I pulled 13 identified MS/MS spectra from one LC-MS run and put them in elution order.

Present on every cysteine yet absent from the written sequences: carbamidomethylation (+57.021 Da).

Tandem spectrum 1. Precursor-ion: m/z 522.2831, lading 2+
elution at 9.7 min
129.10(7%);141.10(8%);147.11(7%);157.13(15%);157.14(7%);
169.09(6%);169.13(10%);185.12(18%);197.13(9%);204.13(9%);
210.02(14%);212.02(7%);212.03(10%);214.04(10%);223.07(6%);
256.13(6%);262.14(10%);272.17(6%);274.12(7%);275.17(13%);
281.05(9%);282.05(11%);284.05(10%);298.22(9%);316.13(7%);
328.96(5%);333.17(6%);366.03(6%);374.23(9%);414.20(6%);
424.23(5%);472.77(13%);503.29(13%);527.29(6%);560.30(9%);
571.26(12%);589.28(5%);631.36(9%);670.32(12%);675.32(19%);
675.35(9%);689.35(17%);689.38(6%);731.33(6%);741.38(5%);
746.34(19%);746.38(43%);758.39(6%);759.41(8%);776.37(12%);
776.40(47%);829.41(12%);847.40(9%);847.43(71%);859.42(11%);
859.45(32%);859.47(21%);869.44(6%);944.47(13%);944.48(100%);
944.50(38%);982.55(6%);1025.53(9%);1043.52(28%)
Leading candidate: VPASWEVAGK - 99%
Intensity explained: 37% | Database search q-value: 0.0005 | Measured neutral mass: 1042.552 Da
Assigned peaks: y1-H2O (129.10) | y1 (147.11) | a2 (169.13) | b2 (197.13) | y2 (204.13) | y3 (275.17) | y4 (374.23) | y8 2+ (424.23) | y5 (503.29) | b6 (670.32) | y7-H2O (758.39) | y7 (776.40) | y8-H2O (829.41) | y8 (847.43) | y9 (944.48)

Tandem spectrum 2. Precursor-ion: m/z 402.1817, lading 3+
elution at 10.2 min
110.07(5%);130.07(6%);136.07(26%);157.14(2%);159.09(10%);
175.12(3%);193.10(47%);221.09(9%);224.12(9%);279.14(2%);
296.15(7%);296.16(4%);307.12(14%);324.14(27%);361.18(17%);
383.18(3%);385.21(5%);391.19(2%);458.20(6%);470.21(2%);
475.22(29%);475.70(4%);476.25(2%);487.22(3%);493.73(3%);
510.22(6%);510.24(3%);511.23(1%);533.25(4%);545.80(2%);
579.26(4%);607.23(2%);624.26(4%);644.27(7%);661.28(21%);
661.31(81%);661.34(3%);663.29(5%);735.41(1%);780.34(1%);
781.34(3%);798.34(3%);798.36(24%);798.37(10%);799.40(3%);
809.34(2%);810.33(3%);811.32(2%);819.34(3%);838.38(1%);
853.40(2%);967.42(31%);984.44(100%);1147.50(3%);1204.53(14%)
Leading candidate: GYWHWNGER - 99%
Intensity explained: 76% | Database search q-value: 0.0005 | Taxon: Pseudomonas syringae | Measured neutral mass: 1203.523 Da
Assigned peaks: Imm-H (110.07) | Imm-Y (136.07) | Imm-W (159.09) | y1 (175.12) | a2 (193.10) | b2 (221.09) | internal WH-CO (296.15) | internal WH (324.14) | y3 (361.18) | y4-NH3 (458.20) | y4 (475.22) | internal WHWN (624.26) | y5-NH3 (644.27) | y5 (661.31) | y6-H2O (780.34) | y6-NH3 (781.34) | y6 (798.36) | y7-NH3 (967.42) | y7 (984.44) | y8 (1147.50) | p (1204.53)

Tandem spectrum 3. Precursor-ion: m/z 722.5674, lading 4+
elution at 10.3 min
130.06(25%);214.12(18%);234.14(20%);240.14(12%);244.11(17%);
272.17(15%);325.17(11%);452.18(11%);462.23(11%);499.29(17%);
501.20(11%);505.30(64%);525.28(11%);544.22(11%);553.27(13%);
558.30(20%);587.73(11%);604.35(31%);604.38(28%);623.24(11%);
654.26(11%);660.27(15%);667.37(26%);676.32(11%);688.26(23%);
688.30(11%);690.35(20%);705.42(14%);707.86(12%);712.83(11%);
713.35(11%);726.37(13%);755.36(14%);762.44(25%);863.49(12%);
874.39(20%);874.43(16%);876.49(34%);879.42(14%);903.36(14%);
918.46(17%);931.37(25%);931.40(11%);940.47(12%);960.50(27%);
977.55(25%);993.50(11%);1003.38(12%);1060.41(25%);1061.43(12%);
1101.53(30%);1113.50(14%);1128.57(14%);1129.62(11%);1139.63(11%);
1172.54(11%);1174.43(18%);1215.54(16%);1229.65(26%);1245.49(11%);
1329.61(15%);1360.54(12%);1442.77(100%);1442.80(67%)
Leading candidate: GSGEGHYGWENADGSTGTM[Oxidation]TNGTVGTLSK - 90%
Intensity explained: 29% | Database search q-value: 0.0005 | Taxon: Pseudomonas syringae | Measured neutral mass: 2886.240 Da
Assigned peaks: y2 (234.14) | y5 (505.30) | b11 2+ (587.73) | y6 (604.38) | b12 2+ (623.24) | a7 (660.27) | b7 (688.26) | y7 (705.42) | y16-H2O 2+ (755.36) | y8 (762.44) | y9 (876.49) | b9 (931.37) | y10-NH3 (960.50) | b10 (1060.41) | b12 (1245.49) | b13 (1360.54)

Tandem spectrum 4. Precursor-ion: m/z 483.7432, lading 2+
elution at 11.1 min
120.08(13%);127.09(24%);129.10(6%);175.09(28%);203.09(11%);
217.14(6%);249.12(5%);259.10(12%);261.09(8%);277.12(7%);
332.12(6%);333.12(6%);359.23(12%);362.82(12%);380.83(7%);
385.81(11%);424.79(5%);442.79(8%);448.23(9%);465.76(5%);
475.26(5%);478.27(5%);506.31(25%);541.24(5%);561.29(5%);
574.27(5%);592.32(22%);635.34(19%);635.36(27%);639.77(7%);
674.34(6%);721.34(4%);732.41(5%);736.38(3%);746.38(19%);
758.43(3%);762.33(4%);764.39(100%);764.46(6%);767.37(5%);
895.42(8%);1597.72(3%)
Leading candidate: AMEEFLAR - 95%
Intensity explained: 48% | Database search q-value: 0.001 | Measured neutral mass: 965.472 Da
Assigned peaks: a2 (175.09) | b2 (203.09) | internal EF-CO (249.12) | internal EF (277.12) | b3 (332.12) | y4 (506.31) | y5 (635.36) | y6-H2O (746.38) | y6 (764.39) | y7 (895.42)

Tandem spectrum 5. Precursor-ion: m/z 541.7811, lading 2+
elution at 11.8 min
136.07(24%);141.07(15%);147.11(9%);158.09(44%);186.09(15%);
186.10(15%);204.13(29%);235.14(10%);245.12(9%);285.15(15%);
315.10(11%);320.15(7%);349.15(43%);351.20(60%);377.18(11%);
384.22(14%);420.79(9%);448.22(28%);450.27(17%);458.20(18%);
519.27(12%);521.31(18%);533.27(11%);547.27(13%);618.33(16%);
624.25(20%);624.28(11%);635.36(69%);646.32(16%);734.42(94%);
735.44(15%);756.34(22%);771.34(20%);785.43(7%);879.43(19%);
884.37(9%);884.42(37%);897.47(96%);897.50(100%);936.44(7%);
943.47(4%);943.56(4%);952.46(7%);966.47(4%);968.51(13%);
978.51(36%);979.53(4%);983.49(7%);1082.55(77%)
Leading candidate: NAYVNAVFGK - 90%
Intensity explained: 56% | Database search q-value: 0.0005 | Measured neutral mass: 1081.548 Da
Assigned peaks: Imm-Y (136.07) | y1 (147.11) | a2 (158.09) | b2 (186.09) | y2 (204.13) | internal VNA (285.15) | b3 (349.15) | y3 (351.20) | internal YVN (377.18) | internal VNAV (384.22) | b4 (448.22) | y4 (450.27) | y5 (521.31) | p-NH3 2+ (533.27) | y6-NH3 (618.33) | y6 (635.36) | y7 (734.42) | b8 (879.43) | y8 (897.47) | b9 (936.44) | y9 (968.51)

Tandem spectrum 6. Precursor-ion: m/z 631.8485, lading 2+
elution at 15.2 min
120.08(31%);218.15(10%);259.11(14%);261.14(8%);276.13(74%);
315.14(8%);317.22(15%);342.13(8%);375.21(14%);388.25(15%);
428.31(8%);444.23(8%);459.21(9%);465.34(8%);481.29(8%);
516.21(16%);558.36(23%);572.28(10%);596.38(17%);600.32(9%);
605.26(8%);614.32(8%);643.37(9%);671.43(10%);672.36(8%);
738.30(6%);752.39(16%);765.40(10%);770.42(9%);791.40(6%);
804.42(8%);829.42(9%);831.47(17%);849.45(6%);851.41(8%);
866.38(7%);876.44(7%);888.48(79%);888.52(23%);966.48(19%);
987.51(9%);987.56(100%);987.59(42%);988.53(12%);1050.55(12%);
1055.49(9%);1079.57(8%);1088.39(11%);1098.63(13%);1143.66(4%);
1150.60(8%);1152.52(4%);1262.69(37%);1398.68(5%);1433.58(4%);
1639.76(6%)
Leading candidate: FQVGCIGLAVAK - 99%
Intensity explained: 46% | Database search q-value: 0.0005 | Measured neutral mass: 1261.682 Da
Assigned peaks: Imm-F (120.08) | y2 (218.15) | b2-NH3 (259.11) | b2 (276.13) | y3 (317.22) | b3 (375.21) | y4 (388.25) | y6 (558.36) | y7 (671.43) | y8 (831.47) | y9 (888.48) | y10 (987.56)

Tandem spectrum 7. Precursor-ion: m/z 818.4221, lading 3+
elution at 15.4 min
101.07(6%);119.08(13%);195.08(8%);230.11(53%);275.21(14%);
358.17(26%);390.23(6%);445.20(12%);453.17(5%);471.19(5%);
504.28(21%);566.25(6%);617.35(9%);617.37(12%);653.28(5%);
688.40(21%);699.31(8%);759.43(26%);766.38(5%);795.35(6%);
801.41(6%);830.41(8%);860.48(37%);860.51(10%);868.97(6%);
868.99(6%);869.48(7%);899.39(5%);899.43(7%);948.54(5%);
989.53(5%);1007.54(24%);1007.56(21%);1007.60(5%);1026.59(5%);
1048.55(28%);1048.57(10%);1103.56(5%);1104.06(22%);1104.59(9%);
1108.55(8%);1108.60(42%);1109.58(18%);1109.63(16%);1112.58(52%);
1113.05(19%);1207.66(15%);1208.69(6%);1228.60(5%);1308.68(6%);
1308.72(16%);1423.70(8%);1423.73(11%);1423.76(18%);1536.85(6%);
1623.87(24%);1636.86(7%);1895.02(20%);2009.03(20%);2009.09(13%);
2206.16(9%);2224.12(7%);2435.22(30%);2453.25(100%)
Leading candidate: TQQSNGTLSLDTVTFTAALNDKK - 99%
Intensity explained: 69% | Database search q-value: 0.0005 | Taxon: Pseudomonas syringae | Measured neutral mass: 2452.244 Da
Assigned peaks: Imm-Q (101.07) | b2 (230.11) | y2 (275.21) | b3 (358.17) | y3 (390.23) | b4 (445.20) | y4 (504.28) | y5 (617.35) | y6 (688.40) | b7-H2O (699.31) | y7 (759.43) | b8 (830.41) | y8 (860.48) | y16 2+ (868.97) | y16 2+ isotope (869.48) | b9-H2O (899.43) | y9-H2O (989.53) | y9 (1007.56) | y20 2+ (1048.55) | y21-H2O 2+ (1103.56) | y21-NH3 2+ (1104.06) | y10 (1108.60) | y21 2+ (1112.58) | y11 (1207.66) | b12-H2O (1228.60) | y12 (1308.72) | y13 (1423.73) | y14 (1536.85) | y15 (1623.87) | y18 (1895.02) | y19 (2009.03) | y21-H2O (2206.16) | y21 (2224.12) | p (2453.25)

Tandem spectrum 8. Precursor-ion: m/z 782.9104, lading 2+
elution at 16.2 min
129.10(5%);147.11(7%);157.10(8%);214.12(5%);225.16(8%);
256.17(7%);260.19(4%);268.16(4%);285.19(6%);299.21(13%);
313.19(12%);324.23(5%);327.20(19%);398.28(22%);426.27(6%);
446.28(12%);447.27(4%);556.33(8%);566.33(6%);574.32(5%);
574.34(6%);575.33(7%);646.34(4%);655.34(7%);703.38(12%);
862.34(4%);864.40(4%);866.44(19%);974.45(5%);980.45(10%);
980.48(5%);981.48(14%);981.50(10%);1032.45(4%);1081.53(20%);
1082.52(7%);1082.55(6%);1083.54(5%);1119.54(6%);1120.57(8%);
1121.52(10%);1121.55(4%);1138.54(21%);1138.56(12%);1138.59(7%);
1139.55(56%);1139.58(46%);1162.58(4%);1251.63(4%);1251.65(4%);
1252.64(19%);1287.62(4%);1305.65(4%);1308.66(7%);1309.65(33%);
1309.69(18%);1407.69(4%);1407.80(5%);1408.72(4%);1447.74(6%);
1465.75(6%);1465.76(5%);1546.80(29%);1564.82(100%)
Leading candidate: VGVGLGTNYEEWLK - 98%
Intensity explained: 54% | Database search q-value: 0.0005 | Measured neutral mass: 1563.806 Da
Assigned peaks: a2 (129.10) | y1 (147.11) | b2 (157.10) | internal GVG (214.12) | b3 (256.17) | y2 (260.19) | a4 (285.19) | b4 (313.19) | internal GVGL (327.20) | a5 (398.28) | b5 (426.27) | y3 (446.28) | b7-H2O (566.33) | y4 (575.33) | y11 2+ (655.34) | y7 (981.48) | y8 (1082.52) | b11 (1119.54) | y9-H2O (1121.52) | y9 (1139.55) | y10 (1252.64) | b12-H2O (1287.62) | y11 (1309.65) | y12 (1408.72) | y13-H2O (1447.74) | y13 (1465.75) | p (1564.82)

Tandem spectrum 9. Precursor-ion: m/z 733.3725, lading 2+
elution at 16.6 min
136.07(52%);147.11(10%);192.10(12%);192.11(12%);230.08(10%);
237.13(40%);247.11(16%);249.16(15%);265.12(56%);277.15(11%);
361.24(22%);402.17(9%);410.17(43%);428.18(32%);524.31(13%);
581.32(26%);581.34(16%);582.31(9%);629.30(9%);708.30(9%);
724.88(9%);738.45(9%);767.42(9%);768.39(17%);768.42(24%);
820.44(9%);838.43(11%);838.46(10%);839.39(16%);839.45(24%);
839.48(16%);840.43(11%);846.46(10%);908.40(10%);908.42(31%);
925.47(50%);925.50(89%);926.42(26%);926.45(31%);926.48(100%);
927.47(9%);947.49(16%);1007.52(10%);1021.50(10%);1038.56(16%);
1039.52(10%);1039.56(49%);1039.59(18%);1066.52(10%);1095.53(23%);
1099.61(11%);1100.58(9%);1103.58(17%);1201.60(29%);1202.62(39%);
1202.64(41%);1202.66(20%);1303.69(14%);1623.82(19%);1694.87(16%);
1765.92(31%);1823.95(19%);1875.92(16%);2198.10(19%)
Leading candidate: YTYLSAWGYTLK - 99%
Intensity explained: 29% | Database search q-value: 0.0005 | Measured neutral mass: 1464.730 Da
Assigned peaks: Imm-Y (136.07) | y1 (147.11) | a2 (237.13) | b2-H2O (247.11) | b2 (265.12) | y3 (361.24) | internal SAWG (402.17) | b3-H2O (410.17) | b3 (428.18) | y4 (524.31) | y5 (581.32) | y6 (767.42) | y7-H2O (820.44) | y7 (838.43) | y8 (925.47) | y9 (1038.56)

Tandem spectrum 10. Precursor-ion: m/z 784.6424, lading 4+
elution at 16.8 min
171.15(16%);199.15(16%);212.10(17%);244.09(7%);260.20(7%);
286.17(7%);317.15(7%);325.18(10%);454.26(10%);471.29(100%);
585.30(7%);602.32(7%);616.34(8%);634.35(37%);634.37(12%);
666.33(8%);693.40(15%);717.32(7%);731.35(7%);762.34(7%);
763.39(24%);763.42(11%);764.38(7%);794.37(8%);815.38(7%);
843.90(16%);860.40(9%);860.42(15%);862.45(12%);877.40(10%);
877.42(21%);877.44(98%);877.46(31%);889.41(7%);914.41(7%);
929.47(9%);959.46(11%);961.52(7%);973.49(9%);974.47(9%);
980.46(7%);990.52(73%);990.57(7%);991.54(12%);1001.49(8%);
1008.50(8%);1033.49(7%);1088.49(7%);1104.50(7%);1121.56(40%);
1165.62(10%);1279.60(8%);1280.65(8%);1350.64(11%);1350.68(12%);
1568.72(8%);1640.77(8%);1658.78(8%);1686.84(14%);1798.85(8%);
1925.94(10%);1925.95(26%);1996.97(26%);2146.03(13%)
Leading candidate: VVSTQSGNWEIDKGNAVASAMLNEYPNLK - 99%
Intensity explained: 59% | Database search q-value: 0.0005 | Measured neutral mass: 3134.540 Da
Assigned peaks: a2 (171.15) | b2 (199.15) | internal PN (212.10) | y2 (260.20) | b3 (286.17) | internal PNL (325.18) | y4-NH3 (454.26) | y4 (471.29) | b6 (602.32) | y5 (634.35) | y6 (763.39) | b16 2+ (843.90) | y7-NH3 (860.42) | y7 (877.44) | b9 (959.46) | y8-NH3 (973.49) | y8 (990.52) | b10 (1088.49) | y9 (1121.56) | y12 (1350.68) | b19-H2O (1925.94) | b20-H2O (1996.97) | b21 (2146.03)

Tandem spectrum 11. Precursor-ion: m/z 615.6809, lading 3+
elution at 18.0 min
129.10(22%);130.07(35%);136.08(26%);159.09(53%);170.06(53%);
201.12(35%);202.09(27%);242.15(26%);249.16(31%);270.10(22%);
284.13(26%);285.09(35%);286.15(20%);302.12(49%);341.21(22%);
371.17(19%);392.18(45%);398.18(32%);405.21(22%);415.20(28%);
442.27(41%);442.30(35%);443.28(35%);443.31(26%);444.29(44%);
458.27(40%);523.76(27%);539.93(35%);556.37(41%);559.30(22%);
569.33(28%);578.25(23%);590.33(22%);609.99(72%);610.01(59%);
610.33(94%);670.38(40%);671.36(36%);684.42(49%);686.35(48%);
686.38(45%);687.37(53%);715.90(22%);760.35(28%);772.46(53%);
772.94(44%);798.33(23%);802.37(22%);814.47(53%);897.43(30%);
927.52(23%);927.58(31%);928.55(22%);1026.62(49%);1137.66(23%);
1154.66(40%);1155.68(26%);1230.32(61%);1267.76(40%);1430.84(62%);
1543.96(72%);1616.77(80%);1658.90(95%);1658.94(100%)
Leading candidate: WDLYIQVLKPEELAK - 99%
Intensity explained: 41% | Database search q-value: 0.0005 | Taxon: Pseudomonas syringae | Measured neutral mass: 1844.021 Da
Assigned peaks: y1-H2O (129.10) | Imm-Y (136.08) | Imm-W (159.09) | y2-NH3 (201.12) | b2 (302.12) | internal DLY (392.18) | internal YIQ (405.21) | b3 (415.20) | y4-H2O (442.27) | y10-NH3 2+ (569.33) | b4 (578.25) | p-NH3 3+ (609.99) | p-NH3 3+ isotope (610.33) | y6 (686.38) | y12 2+ (715.90) | y13 2+ (772.46) | b6-NH3 (802.37) | y7 (814.47) | y9 (1026.62) | y10-NH3 (1137.66) | y10 (1154.66) | y11 (1267.76) | y12 (1430.84) | y14 (1658.94)

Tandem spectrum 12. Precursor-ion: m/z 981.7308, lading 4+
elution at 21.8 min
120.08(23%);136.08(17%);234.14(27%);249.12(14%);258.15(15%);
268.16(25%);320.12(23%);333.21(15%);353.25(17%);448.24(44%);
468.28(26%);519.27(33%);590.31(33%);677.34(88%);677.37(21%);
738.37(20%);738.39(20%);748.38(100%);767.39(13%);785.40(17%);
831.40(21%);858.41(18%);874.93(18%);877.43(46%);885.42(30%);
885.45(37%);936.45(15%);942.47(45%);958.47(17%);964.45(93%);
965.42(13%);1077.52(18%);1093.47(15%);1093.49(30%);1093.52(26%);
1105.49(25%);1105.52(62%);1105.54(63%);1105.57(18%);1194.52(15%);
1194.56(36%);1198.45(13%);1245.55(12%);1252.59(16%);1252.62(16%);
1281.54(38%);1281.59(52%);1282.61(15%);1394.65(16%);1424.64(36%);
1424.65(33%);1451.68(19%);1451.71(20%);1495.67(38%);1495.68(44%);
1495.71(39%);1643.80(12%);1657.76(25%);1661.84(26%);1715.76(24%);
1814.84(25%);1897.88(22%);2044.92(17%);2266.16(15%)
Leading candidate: ILTSHDAFGYFGDAYGVTFLSPLGLSTESEASAADVSK - 99%
Intensity explained: 66% | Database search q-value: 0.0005 | Measured neutral mass: 3922.894 Da
Assigned peaks: Imm-F (120.08) | Imm-Y (136.08) | y2 (234.14) | internal TF (249.12) | internal GVT (258.15) | internal PLG (268.16) | y3 (333.21) | y4 (448.24) | internal PLGLS (468.28) | y5 (519.27) | y6 (590.31) | y7 (677.34) | b7 (738.39) | y8 (748.38) | y17 2+ (831.40) | y18 2+ (874.93) | y9 (877.43) | b8 (885.45) | b9 (942.47) | b18 2+ (958.47) | y10 (964.45) | y11 (1093.49) | b10 (1105.54) | y12 (1194.56) | b11 (1252.59) | y13 (1281.59) | y14 (1394.65) | b13 (1424.65) | y15 (1451.68) | b14 (1495.68) | y17-H2O (1643.80) | y17 (1661.84) | b16 (1715.76) | b17 (1814.84) | b18-H2O (1897.88) | b19-H2O (2044.92) | y23 (2266.16)

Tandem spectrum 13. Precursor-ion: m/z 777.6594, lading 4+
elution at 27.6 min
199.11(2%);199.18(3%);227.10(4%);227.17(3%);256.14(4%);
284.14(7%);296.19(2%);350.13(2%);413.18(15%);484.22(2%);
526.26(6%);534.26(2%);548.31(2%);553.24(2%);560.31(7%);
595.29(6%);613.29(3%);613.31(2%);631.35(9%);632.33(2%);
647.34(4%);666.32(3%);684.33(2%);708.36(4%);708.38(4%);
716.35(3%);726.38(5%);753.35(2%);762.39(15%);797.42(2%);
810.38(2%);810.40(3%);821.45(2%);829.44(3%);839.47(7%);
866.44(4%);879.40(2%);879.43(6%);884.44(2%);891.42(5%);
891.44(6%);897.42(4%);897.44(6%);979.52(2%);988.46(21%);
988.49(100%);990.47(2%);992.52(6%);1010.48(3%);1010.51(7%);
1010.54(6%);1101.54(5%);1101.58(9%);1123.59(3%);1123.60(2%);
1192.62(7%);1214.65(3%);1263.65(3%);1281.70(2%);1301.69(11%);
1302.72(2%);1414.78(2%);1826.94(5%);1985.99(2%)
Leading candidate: LLADYAYSLLSAPWEISLLPEMANGTLR - 99%
Intensity explained: 70% | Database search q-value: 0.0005 | Measured neutral mass: 3106.608 Da
Assigned peaks: internal PE-CO (199.11) | a2 (199.18) | internal PE (227.10) | b2 (227.17) | internal PW-CO (256.14) | internal PW (284.14) | internal ADY (350.13) | internal PWE (413.18) | internal APWE (484.22) | internal PWEI (526.26) | y5 (560.31) | internal PWEIS (613.29) | y6 (631.35) | b6 (647.34) | internal PWEISL (726.38) | y7 (762.39) | b7 (810.40) | b8-H2O (879.43) | y8 (891.44) | b8 (897.44) | y9 (988.49) | b9-H2O (992.52) | b9 (1010.51) | y10 (1101.58) | b10 (1123.60) | b11-H2O (1192.62) | y11 (1214.65) | b12-H2O (1263.65) | b12 (1281.70) | y12 (1301.69) | y13 (1414.78) | y16 (1826.94)

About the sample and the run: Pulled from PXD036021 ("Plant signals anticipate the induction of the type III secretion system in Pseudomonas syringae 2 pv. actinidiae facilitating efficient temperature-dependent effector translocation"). The sample was sourced from Pseudomonas syringae. Sample details: material: culture supernatant (secretome); medium: hrp-inducing minimal medium (HIM). Protease for the digest: trypsin. Spectra were acquired on TripleTOF 5600.